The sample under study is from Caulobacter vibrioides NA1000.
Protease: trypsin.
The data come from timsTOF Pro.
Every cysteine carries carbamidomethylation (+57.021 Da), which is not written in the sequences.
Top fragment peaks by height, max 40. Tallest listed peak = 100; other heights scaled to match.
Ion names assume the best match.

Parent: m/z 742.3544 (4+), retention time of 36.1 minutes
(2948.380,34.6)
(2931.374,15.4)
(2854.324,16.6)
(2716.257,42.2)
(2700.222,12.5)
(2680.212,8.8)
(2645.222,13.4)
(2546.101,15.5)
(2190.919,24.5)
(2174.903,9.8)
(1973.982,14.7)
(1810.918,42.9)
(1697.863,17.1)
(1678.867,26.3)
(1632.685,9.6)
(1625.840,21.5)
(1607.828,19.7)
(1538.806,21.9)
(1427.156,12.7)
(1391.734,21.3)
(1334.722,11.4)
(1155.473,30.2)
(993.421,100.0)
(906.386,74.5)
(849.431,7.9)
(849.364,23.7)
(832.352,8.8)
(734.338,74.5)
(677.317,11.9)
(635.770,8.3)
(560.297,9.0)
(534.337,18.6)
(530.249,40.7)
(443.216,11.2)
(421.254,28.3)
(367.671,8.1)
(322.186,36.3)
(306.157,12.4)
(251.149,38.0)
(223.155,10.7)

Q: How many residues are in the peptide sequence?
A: Residue count: 27.

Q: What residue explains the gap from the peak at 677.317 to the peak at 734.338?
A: The residue mass of glycine (G) is 57.021, which matches the gap of 57.021.

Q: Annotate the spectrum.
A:
y2	306.157
y3	443.216
y4	530.249
y5	677.317
y6	734.338
y6^2+	367.671
y7	849.364
y8	906.386
y9	993.421
y11^2+	635.770
y15	1632.685
y20	2190.919
y24	2645.222
y25	2716.257
y26^2+	1427.156
b2	251.149
b3	322.186
b4	421.254
b5	534.337
b12	1334.722
b13	1391.734
b14	1538.806
b15	1625.840
b17	1810.918
b18	1973.982
b15-H2O	1607.828
b16-H2O	1678.867
a2	223.155

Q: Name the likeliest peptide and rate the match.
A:
1. LHAVINKPGQFEGFSANYSGDGFSHMR - 99%

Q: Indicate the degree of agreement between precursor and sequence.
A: The m/z should be 742.3555 in theory, so the error is -1.5 ppm.